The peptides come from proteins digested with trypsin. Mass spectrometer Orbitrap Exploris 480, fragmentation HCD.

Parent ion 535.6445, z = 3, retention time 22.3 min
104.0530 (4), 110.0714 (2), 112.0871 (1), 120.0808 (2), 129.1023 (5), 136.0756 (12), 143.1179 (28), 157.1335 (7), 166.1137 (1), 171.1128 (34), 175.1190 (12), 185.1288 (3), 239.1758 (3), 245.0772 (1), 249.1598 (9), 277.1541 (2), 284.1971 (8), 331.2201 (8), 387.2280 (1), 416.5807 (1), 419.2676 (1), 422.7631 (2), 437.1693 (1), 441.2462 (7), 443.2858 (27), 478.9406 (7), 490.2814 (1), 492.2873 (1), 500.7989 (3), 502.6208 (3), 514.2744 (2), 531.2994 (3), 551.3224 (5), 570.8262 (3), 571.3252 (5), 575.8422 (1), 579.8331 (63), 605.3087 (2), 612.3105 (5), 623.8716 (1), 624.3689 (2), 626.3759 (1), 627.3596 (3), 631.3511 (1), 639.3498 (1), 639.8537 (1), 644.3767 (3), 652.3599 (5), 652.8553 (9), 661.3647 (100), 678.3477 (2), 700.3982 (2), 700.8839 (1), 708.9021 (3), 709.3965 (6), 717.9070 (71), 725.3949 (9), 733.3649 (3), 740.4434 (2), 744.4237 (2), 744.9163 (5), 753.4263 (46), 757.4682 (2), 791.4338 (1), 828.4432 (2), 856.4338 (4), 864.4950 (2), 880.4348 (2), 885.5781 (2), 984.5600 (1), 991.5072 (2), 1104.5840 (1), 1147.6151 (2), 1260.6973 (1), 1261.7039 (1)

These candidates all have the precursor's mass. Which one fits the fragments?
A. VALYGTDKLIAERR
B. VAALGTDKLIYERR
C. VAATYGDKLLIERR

The answer is A. Matched b and y fragment ions: 14 for A, 6 for B and 6 for C.

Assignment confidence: secure, 99%
Peaks accounted for:
- imm R-NH3, 112.09
- imm Y, 136.08
- a2, 143.12
- internal AL-CO, 157.13
- y2++, 166.11
- b2, 171.11
- y1, 175.12
- internal AL, 185.13
- internal LY-CO, 249.16
- internal LY, 277.15
- b3, 284.20
- y2, 331.22
- internal YGTD, 437.17
- y11+++, 441.25
- y7++, 443.29
- y12+++, 478.94
- y8-NH3++, 492.29
- y8++, 500.80
- y13+++, 502.62
- y4-NH3, 514.27
- y4, 531.30
- y9++, 551.32
- y10-H2O++, 570.83
- y10-NH3++, 571.33
- y10++, 579.83
- y5-H2O, 626.38
- y5-NH3, 627.36
- y11-H2O++, 652.36
- y11-NH3++, 652.86
- y11++, 661.36
- y12-H2O++, 708.90
- y12-NH3++, 709.40
- y12++, 717.91
- y6-NH3, 740.44
- y13-H2O++, 744.42
- y13-NH3++, 744.92
- y13++, 753.43
- y6, 757.47